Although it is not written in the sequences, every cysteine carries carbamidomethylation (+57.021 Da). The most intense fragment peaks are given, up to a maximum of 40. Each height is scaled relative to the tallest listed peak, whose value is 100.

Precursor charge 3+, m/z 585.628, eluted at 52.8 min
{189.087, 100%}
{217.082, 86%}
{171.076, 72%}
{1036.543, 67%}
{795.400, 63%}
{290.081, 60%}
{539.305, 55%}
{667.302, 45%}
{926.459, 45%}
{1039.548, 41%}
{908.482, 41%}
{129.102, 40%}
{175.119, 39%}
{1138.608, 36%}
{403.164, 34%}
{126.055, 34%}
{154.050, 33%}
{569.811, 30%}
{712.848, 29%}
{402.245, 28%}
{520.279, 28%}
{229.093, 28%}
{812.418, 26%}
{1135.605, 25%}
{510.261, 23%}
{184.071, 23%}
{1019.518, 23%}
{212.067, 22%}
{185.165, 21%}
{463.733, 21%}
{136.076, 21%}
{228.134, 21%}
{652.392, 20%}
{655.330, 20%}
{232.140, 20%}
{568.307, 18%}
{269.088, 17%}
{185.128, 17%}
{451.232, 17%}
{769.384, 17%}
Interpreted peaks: 175.12 y1, 212.07 b2-NH3, 228.13 internal AVG, 229.09 b2, 232.14 y2, 269.09 b3-NH3, 402.25 y4, 463.73 y8 2+, 520.28 y9 2+, 539.31 y5, 569.81 y10 2+, 652.39 y6, 712.85 b13 2+, 795.40 y7-NH3, 812.42 y7, 926.46 y8, 1039.55 y9, 1138.61 y10
Likeliest peptide: NNGM(ox)AIVLNCIHAVGR, probability 90%
Formula: C72H123N25O22S2 | Theoretical neutral mass: 1753.8716 Da | Share of listed intensity explained: 40% | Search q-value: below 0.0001 | Taxon: Dreissena polymorpha | Observed mass: 1753.862 Da | Order not fixed by the main ion series: G3-I6

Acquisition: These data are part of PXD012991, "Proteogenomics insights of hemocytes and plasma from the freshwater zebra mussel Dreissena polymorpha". The sample material stems from Dreissena polymorpha. The proteins were cleaved with trypsin. Note that the instrument was Q Exactive.